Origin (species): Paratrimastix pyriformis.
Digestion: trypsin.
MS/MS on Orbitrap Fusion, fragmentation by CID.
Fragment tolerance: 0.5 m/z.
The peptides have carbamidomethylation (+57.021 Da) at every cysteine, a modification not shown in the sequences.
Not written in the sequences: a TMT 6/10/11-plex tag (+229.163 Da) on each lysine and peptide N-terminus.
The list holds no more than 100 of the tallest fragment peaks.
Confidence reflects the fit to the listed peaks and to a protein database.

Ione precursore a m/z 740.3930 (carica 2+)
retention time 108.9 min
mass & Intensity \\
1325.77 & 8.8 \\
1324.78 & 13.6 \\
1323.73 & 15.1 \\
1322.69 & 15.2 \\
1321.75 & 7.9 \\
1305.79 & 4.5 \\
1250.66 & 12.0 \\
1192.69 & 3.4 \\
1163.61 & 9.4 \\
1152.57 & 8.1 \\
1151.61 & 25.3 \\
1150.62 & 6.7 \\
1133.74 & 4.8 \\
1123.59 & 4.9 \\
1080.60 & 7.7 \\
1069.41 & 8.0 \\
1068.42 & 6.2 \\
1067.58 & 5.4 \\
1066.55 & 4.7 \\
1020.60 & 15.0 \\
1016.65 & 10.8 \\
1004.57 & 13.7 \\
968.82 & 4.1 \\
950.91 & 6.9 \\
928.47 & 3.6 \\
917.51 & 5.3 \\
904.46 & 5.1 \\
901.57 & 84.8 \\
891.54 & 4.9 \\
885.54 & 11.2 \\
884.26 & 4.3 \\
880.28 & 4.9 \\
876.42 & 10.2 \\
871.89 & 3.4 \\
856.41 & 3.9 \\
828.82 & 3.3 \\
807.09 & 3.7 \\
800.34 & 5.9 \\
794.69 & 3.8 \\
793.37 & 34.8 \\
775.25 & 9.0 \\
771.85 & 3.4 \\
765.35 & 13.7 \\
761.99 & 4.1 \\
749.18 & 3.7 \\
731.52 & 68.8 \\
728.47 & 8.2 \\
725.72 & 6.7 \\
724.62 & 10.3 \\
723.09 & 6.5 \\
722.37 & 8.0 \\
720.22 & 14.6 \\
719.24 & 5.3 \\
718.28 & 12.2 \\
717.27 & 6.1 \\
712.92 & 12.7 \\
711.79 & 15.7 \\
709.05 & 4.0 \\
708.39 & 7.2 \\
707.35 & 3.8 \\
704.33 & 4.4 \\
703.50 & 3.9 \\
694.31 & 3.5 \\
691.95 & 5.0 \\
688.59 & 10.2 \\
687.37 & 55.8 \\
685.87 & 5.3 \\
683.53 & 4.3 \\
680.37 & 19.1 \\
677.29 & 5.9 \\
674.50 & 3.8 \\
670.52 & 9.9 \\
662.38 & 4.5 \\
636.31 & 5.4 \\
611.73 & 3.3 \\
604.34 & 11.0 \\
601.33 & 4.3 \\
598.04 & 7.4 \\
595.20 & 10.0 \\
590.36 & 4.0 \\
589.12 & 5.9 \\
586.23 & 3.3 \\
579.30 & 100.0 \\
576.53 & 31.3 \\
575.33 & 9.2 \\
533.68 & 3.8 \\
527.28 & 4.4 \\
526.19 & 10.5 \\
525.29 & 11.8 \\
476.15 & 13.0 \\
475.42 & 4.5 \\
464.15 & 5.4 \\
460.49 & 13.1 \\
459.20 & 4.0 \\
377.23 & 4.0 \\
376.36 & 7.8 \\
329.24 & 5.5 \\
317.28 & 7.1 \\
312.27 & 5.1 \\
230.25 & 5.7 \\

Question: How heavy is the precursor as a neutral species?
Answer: 1478.771 Da, which is the difference m/z − 1.00728 multiplied by 2.

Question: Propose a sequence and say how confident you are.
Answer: SFDTIPNFPGR
Estimated confidence: secure

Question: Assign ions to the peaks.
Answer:
mz,ion
312.27,y3-NH3
317.28,b1
329.24,y3
476.15,y4
579.30,b3
662.38,b4-H2O
680.37,b4
687.37,y6
731.52,prec-H2O++
793.37,b5
901.57,y8
1004.57,b7
1016.65,y9
1123.59,a8
1151.61,b8
1152.57,b8 isotope
1163.61,y10
1305.79,b10

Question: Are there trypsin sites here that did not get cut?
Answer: Zero.